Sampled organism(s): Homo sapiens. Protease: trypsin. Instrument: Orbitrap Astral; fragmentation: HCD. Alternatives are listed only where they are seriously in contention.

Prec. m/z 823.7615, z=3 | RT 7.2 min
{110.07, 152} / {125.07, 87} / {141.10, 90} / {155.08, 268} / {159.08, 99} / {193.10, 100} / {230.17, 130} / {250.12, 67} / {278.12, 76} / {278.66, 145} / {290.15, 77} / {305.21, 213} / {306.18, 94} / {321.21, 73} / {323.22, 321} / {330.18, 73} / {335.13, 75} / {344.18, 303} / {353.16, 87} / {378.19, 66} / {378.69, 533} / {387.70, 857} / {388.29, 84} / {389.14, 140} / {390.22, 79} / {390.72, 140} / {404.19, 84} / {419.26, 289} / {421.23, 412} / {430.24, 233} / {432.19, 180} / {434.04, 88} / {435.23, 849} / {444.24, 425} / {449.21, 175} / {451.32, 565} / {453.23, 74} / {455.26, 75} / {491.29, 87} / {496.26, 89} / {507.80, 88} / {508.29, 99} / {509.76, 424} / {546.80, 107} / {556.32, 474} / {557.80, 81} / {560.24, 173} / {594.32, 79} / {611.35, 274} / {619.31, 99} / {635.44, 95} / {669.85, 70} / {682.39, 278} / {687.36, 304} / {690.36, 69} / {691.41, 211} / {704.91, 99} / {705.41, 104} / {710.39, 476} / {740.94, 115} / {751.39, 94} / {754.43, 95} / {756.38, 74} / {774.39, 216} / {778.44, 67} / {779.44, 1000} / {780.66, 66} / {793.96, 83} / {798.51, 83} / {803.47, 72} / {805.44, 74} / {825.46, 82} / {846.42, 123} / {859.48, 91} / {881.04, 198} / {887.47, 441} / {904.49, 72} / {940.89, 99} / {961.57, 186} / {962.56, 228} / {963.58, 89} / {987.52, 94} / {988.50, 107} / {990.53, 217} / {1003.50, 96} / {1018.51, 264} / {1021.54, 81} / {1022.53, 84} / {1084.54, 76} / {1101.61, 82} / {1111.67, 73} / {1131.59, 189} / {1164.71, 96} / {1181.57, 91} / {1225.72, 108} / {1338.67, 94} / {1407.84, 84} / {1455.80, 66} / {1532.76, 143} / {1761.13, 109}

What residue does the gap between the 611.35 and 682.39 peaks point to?
They sit 71.04 apart, and that matches alanine (A) (residue mass 71.04).

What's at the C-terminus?
Lysine [K].

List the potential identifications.
[TMTpro]-GGHMSLMLPGYNQPAC[Carbamidomethyl]K[TMTpro] (high)

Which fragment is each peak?
110.07 Imm-H
155.08 internal PG
250.12 internal YN-CO
278.12 internal YN
278.66 b3++
305.21 whole tag
306.18 y2++
335.13 internal GYN
344.18 b4++
378.69 b5-H2O++
387.70 b5++
390.22 y4++
419.26 b2
432.19 internal PGYN
435.23 b6-H2O++
444.24 b6++
451.32 y1
509.76 b7++
556.32 b3
560.24 internal PGYNQ
594.32 y2-NH3
611.35 y2
669.85 y9++
682.39 y3
687.36 b4
756.38 b5-H2O
774.39 b5
779.44 y4
859.48 a6
887.47 b6
1018.51 b7
1021.54 y6
1131.59 b8
1338.67 y9

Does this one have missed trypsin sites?
None were missed.

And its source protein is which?
WD repeat-containing protein 7 (WDR7, Q9Y4E6), residues 841 to 857.

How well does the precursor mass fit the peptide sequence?
With a calculated m/z of 823.7614, the error comes to +0.1 ppm.

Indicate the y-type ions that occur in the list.
y1, y2, y3, y4, y6 and y9.